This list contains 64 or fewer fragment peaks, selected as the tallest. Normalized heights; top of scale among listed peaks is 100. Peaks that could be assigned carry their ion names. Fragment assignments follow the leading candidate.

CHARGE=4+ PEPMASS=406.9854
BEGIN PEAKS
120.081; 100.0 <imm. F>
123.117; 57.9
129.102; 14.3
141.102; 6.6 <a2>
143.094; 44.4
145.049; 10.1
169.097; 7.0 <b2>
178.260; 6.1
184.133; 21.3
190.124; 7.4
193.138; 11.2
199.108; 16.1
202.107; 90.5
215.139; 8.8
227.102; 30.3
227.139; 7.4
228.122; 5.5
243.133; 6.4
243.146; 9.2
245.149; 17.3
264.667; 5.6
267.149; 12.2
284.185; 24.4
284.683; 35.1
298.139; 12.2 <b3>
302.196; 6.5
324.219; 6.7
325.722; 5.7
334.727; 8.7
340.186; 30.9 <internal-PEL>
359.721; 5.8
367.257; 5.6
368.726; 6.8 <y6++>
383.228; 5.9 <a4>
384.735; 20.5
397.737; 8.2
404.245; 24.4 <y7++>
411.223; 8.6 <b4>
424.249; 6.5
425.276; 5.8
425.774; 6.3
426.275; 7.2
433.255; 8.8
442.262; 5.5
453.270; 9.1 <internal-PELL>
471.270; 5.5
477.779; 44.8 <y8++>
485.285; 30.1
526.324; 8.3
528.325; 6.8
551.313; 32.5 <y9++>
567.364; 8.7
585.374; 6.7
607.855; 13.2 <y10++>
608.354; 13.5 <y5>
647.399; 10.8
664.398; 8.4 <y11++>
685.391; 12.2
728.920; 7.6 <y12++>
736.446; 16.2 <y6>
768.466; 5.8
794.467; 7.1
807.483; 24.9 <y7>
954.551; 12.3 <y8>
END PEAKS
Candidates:
#1 APELLFFAKRYKAA, almost certain
Modifications: none
Theoretical neutral mass: 1623.9137 Da
Precursor error: -0.7 ppm
Protein: Albumin (ALB, P02768)
Protein positions: 175-188
Organism: Homo sapiens

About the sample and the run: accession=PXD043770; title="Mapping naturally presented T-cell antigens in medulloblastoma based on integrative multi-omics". The biological material was derived from Homo sapiens. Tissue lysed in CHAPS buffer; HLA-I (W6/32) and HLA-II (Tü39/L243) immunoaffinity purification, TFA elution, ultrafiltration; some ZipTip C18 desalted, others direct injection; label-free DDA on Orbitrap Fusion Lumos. No digest: the peptides were measured without adding a protease. Note that the data were acquired on Orbitrap Fusion Lumos with HCD fragmentation.